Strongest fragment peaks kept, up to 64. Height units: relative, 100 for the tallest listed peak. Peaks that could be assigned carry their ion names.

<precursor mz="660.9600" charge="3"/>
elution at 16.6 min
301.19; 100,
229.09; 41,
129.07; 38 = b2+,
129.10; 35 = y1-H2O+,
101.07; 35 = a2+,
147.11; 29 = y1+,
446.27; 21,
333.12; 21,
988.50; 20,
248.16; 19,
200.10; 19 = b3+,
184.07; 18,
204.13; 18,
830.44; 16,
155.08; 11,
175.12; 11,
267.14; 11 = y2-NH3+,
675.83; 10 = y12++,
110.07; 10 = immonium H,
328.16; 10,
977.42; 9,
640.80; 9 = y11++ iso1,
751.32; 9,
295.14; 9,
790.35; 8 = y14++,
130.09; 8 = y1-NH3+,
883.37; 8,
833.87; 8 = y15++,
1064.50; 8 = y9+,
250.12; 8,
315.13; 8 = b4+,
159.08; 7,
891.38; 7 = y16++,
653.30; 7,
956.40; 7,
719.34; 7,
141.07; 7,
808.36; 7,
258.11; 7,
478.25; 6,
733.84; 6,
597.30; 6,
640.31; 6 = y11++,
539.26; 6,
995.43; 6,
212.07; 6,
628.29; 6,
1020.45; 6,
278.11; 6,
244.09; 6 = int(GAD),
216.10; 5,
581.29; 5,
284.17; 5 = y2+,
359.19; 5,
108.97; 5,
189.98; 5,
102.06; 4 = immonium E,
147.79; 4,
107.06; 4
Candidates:
1. AGADSNDASQGHETVEQHK [0.99]
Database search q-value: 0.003 | Source protein: Uncharacterized protein (D9Q98_004762, A0A9D4YXR7) | Position in protein: 534-552 | Neutral mass: 1979.858 Da

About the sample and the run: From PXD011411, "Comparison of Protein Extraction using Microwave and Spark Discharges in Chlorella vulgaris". The sample was sourced from Chlorella vulgaris. Sample conditions: material: whole cells; treatment: spark discharge; extract: pellet; time: directly processed. The peptides come from proteins digested with trypsin. Fragmentation by HCD; spectra measured on Q Exactive.